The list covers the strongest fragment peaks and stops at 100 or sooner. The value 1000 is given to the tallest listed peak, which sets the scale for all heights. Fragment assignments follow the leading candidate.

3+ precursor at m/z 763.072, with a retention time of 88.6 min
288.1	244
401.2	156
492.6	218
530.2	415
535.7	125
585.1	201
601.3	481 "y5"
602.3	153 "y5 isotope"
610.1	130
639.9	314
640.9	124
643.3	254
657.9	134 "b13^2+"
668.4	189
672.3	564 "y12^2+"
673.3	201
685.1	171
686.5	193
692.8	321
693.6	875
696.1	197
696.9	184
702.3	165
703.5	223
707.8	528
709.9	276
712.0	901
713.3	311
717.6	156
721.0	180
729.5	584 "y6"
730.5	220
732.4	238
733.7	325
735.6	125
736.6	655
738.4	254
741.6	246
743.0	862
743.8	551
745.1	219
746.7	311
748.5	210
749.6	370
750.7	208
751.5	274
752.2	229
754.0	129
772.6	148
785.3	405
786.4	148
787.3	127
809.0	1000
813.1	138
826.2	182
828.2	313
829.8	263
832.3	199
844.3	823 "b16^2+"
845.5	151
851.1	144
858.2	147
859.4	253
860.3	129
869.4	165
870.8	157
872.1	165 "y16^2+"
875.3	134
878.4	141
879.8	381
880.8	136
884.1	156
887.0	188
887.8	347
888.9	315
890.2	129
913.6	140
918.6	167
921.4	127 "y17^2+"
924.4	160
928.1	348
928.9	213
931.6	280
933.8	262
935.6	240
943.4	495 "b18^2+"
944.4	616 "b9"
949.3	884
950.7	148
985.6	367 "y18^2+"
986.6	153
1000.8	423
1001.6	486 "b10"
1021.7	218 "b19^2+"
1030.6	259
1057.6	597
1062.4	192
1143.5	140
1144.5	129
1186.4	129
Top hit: GFLQVQGVDGSPEMLKQARAR
Conf.: confident, 99%
Modified residues: none
Calculated mass: 2286.1903 Da
Share of listed intensity explained: 18%
Bonds covered: 10 of 20
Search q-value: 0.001
Residues whose order the peaks leave open: G1-L3, Q6-D9, S11-E13, M14-L15, Q17-A18, A20-R21

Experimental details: Protease used: trypsin. For these spectra the fragmentation method was CID. MS2 resolution: low (0.5 m/z tolerance).